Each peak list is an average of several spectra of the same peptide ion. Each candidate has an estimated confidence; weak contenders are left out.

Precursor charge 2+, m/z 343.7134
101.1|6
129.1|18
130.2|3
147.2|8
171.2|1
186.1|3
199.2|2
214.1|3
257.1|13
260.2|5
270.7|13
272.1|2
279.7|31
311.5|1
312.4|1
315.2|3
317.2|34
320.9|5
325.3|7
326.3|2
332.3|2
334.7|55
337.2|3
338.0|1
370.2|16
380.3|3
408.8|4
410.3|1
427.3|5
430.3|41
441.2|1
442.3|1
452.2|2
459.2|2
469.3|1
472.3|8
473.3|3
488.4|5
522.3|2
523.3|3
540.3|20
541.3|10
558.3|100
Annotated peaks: 101.1 = a(2); 129.1 = b(2); 147.2 = y(1); 257.1 = b(3); 260.2 = y(2); 279.7 = y(5)²⁺; 315.2 = y(6)²⁺; 317.2 = y(3); 334.7 = precursor-H2O²⁺; 370.2 = b(4); 427.3 = b(5); 430.3 = y(4); 522.3 = b(6)-H2O; 523.3 = b(6)-NH3; 540.3 = b(6); 558.3 = y(5)
Suggested sequence: GAQLGLK (confidence 0.90)
Chemical formula: C30H55N9O9; Matched intensity: 80%; Order not shown by the fragments: none

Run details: The sample comes from Schizosaccharomyces pombe. Method used for fragmentation: CID. Fragments were measured at unit resolution, so match them within 0.5 m/z.